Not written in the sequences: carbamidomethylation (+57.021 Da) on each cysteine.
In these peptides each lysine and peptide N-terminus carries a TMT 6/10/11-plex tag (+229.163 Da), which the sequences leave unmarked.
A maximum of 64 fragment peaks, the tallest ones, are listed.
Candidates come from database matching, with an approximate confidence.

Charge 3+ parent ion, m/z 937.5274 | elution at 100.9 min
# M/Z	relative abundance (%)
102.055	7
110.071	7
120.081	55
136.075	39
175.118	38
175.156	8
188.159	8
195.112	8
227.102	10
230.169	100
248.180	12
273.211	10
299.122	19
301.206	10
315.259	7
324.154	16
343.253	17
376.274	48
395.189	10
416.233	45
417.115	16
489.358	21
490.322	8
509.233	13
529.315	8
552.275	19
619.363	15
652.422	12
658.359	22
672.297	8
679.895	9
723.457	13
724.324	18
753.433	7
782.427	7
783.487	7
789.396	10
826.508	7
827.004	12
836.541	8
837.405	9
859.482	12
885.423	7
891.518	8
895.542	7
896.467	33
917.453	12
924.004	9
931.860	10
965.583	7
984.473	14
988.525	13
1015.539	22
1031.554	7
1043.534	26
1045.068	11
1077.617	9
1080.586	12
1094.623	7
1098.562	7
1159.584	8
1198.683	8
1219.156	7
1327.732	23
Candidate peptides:
#1 ADLEMQIESLKEELAYLK, 0.99
Modifications: only the fixed ones
Molecular formula: C118[13C]12H215N24[15N]3O38S
Precursor mass error: -5.4 ppm
Bond coverage: 14 of 17
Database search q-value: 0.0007
Neutral mass: 2809.560 Da
Explained peaks: 376.274: y1, 489.358: y2, 652.422: y3, 723.457: y4, 836.541: y5, 965.583: y6, 1094.623: y7, 826.508: y10²⁺, 301.206: b1, 416.233: b2, 529.315: b3, 658.359: b4, 789.396: b5, 917.453: b6, 1159.584: b8, 273.211: a1, 931.860: p-NH3³⁺, 102.055: Imm-E, 136.075: Imm-Y, 230.169: intact tag, 827.004: y10²⁺+i

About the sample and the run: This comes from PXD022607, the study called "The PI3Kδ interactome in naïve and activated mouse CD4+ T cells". The biological source of the sample is Mus musculus. The sample: material: CD4+ T cell blasts; extract: streptavidin affinity purification; mixed: p110δ-AviTag vs control pull-down, unstimulated vs TCR-stimulated. The sample was digested using trypsin. Acquired on Q Exactive Plus with HCD.